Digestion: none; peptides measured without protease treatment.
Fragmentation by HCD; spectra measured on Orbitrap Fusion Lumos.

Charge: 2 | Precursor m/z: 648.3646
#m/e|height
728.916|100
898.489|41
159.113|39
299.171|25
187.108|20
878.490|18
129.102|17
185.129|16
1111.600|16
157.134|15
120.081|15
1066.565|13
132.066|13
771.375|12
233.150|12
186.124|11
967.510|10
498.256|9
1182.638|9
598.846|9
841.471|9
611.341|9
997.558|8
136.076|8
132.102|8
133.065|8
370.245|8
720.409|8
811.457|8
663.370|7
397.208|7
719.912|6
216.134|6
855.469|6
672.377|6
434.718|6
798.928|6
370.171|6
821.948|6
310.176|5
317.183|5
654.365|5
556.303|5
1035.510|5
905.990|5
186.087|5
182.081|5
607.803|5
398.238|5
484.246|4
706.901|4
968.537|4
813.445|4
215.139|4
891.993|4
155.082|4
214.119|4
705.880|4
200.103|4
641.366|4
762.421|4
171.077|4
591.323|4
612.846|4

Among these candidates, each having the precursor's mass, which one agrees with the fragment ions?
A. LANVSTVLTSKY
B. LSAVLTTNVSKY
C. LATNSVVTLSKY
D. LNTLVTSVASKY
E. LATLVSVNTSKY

Chosen: A (LANVSTVLTSKY).

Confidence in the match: 99%
Annotation: y8+ (898.489), b3+ (299.171), b2+ (185.129), y10+ (1111.600), a2+ (157.134), y4+ (498.256), y11+ (1182.638), y5+ (611.341), y9+ (997.558), imm. Y (136.076), a4+ (370.245), y7+ (811.457), y3+ (397.208), y2+ (310.176), internal TSK (317.183), y10++ (556.303), y1+ (182.081), b4+ (398.238), b10-H2O+ (968.537)